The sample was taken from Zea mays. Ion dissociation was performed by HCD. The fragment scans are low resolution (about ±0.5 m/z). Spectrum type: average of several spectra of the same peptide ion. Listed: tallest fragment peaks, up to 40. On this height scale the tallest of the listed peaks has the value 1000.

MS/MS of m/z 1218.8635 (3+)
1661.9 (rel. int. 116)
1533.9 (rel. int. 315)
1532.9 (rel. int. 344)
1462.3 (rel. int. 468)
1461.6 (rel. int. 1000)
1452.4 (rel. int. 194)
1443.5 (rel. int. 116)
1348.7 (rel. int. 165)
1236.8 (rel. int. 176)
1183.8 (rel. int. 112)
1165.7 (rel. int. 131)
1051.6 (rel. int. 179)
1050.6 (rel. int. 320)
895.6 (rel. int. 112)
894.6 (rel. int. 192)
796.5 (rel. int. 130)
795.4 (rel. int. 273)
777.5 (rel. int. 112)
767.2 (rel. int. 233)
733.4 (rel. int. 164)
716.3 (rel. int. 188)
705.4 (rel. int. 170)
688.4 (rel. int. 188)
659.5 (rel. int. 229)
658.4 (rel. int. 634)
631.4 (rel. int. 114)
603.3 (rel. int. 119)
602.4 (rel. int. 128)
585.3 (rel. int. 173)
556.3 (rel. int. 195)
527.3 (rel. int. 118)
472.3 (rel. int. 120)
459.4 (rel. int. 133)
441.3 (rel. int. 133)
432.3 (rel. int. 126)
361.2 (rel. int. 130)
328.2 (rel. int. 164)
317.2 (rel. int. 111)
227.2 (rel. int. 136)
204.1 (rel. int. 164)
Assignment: MNDSDGIPETIDEETETDEPAQ(+0.98)ADGVVHPEDVAK
Estimated probability: 90%
Modifications: deamidation on Q22
Theoretical neutral mass: 3653.5687 Da
Cleavages seen: 11 of 33
Order not shown by the fragments: M1-D3, S4-I7, P8-E19, P20-Q22, G25-V26, P29-E30, V32-K34
Explained peaks: {"y3": 317.2, "b3": 361.2, "y4": 432.3, "b6-H2O": 602.4, "y6": 658.4, "y6 M+1": 659.5, "a7": 705.4, "b7-NH3": 716.3, "b7": 733.4, "y7-H2O": 777.5, "y7": 795.4, "y7 M+1": 796.5, "y8": 894.6, "y8 M+1": 895.6, "y10": 1050.6, "y10 M+1": 1051.6, "y11": 1165.7, "y12": 1236.8, "y25^2 or y13-NH3": 1348.7, "y27^2": 1461.6, "y15": 1533.9}